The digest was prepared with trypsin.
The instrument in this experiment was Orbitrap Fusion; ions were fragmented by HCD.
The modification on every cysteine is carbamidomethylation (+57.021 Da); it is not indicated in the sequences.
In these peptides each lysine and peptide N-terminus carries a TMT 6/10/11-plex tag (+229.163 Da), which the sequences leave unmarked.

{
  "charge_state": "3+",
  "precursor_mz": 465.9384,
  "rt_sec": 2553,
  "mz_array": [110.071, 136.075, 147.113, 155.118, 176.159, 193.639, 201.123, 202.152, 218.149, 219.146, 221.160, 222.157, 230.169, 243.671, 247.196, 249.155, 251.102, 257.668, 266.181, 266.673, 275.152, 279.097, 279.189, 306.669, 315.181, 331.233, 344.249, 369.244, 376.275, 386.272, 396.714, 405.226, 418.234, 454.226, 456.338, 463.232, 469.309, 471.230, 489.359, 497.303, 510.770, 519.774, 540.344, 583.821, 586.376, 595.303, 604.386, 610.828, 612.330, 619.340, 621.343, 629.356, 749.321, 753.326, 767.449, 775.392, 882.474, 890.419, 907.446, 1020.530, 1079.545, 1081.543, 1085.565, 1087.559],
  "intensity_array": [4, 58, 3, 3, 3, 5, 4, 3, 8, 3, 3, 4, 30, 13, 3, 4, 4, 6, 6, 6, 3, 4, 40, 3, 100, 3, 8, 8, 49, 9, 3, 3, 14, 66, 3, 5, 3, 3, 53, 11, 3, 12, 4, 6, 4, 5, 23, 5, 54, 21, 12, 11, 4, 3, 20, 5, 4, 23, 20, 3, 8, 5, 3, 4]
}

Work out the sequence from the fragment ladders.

Neutral mass 1394.793 Da (precursor m/z 465.9384, 3+).

y ions: C-terminus first, starting mass water plus a proton (19.018):
y1 376.275: +357.257 = K(+229.16)
y2 489.359: +113.084 = L/I
y3 604.386: +115.027 = D
y4 767.449: +163.063 = Y
y5 882.474: +115.025 = D
MH+ exceeds the last y ion by 513.33, corresponding to a gap consistent with Q + R, after taking off the terminal +229.16

Starting from a proton (1.007), the b series reads from the N-terminus:
b1 386.272: +385.265 = R with the terminal +229.16
b3 629.356: +243.084 = a gap consistent with D + Q, or E + N, or G + W
b5 907.446: +278.090 = a gap consistent with D + Y, or F + M, or M + M(+15.99)
b6 1020.530: +113.084 = L/I
MH+ minus water minus the last b ion: 357.26 = K(+229.16)

Given the precursor mass, the b ion at 386.272 and the y ion at 882.474 break bonds that are 128.06 apart: Q

Spectrum assigned to RQDYDLK (calc. 1394.792 Da). The masses do not tell L from I, so that choice is not read from the ladders.

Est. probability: 99%
Assignments: imm(Y) at 136.075, b1 2+ at 193.639, intact tag at 230.169, b2-NH3 2+ at 249.155, internal DY-CO at 251.102, b2 2+ at 257.668, internal DY at 279.097, b3-NH3 2+ at 306.669, b3 2+ at 315.181, y1 at 376.275, b1 at 386.272, b4 2+ at 396.714, b5 2+ at 454.226, y2 at 489.359, b2-NH3 at 497.303, b6 2+ at 510.770, y3-H2O at 586.376, y3 at 604.386, b3-NH3 at 612.330, b3 at 629.356, y4 at 767.449, b4-NH3 at 775.392, y5 at 882.474, b5-NH3 at 890.419, b5 at 907.446, b6 at 1020.530